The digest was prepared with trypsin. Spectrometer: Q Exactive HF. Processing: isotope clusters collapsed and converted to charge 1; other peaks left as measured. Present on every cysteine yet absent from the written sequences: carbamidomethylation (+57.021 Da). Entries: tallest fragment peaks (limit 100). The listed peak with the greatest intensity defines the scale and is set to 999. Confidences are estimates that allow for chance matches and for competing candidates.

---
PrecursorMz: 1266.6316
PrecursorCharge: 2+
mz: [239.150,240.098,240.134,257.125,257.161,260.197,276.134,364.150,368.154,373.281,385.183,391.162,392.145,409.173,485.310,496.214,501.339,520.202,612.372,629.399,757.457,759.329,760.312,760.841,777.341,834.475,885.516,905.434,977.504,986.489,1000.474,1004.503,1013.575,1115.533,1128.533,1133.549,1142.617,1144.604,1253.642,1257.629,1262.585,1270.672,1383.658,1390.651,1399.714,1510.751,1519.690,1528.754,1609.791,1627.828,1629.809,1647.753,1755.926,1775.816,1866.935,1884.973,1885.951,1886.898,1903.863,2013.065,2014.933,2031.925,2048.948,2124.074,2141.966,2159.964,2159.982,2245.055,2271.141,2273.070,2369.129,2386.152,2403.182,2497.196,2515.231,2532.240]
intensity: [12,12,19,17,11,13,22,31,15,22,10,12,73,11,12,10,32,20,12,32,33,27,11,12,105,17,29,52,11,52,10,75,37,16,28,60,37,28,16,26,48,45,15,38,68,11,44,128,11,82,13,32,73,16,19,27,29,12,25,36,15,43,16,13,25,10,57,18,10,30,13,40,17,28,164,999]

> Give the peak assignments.
m/z 260.197: y2 +IK
m/z 373.281: y3 +I
m/z 501.339: y4 +Q
m/z 629.399: y5 +Q
m/z 757.457: y6 +Q
m/z 885.516: y7 +Q
m/z 1013.575: y8 +Q
m/z 1142.617: y9 +E
m/z 1270.672: y10 +Q
m/z 1399.714: y11 +E
m/z 1528.754: y12 +E
m/z 1627.828: y13 +V
m/z 1755.926: y14 +K
m/z 1884.973: y15 +E
m/z 2013.065: y16 +K
m/z 1144.604: y18²⁺ +FQ
m/z 392.145: b3 +[Acetyl]-SDF
m/z 520.202: b4 +Q
m/z 777.341: b6 +KE
m/z 905.434: b7 +K
m/z 1004.503: b8 +V
m/z 1133.549: b9 +E
m/z 1262.585: b10 +E
m/z 1390.651: b11 +Q
m/z 1519.690: b12 +E
m/z 1647.753: b13 +Q
m/z 1775.816: b14 +Q
m/z 1903.863: b15 +Q
m/z 2031.925: b16 +Q
m/z 2159.982: b17 +Q
m/z 2273.070: b18 +I
m/z 2386.152: b19 +I
m/z 612.372: y5-NH3
m/z 1253.642: y10-NH3
m/z 1510.751: y12-H2O
m/z 2124.074: y17-NH3
m/z 2271.141: y18-NH3
m/z 759.329: b6-H2O
m/z 760.312: b6-NH3
m/z 986.489: b8-H2O
m/z 1115.533: b9-H2O
m/z 2141.966: b17-H2O
m/z 1128.533: b18-NH3²⁺
m/z 2369.129: b19-NH3
m/z 364.150: a3
m/z 1257.629: precursor-H2O²⁺
m/z 257.125: int. QQ
m/z 257.161: int. QK
m/z 276.134: int. FQ
m/z 385.183: int. QQQ
m/z 391.162: int. DFQ
m/z 485.310: int. KEKV

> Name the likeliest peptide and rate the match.
  [Acetyl]-SDFQKEKVEEQEQQQQQIIK (99%)

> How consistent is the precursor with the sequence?
Referenced to the computed m/z of 1266.6325, the error is -0.7 ppm.